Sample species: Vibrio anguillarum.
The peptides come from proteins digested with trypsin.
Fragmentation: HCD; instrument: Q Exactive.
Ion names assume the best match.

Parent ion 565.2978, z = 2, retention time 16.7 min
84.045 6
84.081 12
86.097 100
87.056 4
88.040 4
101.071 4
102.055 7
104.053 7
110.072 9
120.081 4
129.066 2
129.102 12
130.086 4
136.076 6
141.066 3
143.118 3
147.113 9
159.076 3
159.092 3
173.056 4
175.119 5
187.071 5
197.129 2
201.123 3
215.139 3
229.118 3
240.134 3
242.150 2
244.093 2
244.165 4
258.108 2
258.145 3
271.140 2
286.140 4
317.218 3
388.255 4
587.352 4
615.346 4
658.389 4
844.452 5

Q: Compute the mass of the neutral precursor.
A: 1128.581 Da, calculated as (m/z − 1.00728) × 2.

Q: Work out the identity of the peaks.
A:
imm Q-NH3 84.045
imm K-NH3 84.081
imm L/I 86.097
a1 88.040
imm Q 101.071
int. AG 129.066
y1-H2O 129.102
y1-NH3 130.086
y1 147.113
int. DA-CO 159.076
b2 173.056
int. DA 187.071
int. ID-CO 201.123
int. ID 229.118
int. AGI 242.150
int. DAA 258.108
a3 258.145
int. AAQ 271.140
b3 286.140
y3 317.218
y4 388.255
y6 587.352
y7 658.389
y9 844.452

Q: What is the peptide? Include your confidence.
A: DGIDAAAQAGIK
Posterior probability: 99%